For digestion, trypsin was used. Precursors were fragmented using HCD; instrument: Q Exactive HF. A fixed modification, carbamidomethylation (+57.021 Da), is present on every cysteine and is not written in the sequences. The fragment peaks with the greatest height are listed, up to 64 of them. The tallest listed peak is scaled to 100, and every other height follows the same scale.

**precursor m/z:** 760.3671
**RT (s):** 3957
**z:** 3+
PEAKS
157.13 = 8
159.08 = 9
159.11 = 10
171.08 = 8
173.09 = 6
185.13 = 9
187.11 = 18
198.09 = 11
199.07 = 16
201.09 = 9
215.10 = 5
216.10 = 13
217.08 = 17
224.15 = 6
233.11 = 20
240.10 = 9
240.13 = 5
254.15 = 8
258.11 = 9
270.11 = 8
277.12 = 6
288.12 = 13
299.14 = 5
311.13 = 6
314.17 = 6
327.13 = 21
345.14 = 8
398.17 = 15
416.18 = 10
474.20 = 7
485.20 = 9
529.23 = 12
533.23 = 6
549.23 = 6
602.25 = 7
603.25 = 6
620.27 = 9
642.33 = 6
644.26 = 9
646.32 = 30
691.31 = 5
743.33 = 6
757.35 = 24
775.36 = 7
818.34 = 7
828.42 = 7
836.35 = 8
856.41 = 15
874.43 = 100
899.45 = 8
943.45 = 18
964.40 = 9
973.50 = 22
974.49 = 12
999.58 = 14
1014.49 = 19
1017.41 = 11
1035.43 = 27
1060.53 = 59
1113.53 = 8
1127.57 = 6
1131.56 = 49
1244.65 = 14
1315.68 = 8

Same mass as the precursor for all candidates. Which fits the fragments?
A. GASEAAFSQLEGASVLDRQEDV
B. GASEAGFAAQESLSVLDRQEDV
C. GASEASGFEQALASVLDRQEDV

Option C: GASEASGFEQALASVLDRQEDV.

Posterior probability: 99%
Fragment matches: 874.43 (y7), 1060.53 (y9), 1131.56 (y10), 646.32 (y5), 1035.43 (b11), 973.50 (y8), 327.13 (b4-H2O), 233.11 (y2), 187.11 (int(SV)), 217.08 (int(SE)), 199.07 (int(SE-H2O)), 398.17 (b5-H2O), 856.41 (y7-H2O), 1244.65 (y11), 288.12 (int(ASE)), 216.10 (b3), 529.23 (int(DRQE)), 198.09 (b3-H2O), 416.18 (b5), 159.11 (int(SV-CO)), 240.10 (int(EQ-H2O)), 201.09 (int(EA)), 258.11 (int(EQ)), 964.40 (b10), 159.08 (int(AS)), 485.20 (b6-H2O), 185.13 (int(AL)), 345.14 (b4), 1315.68 (y12), 836.35 (b9), 270.11 (int(ASE-H2O)), 157.13 (int(AL-CO)), 818.34 (b9-H2O), 277.12 (int(FE)), 743.33 (y6-H2O), 173.09 (int(EA-CO)), 215.10 (y2-H2O)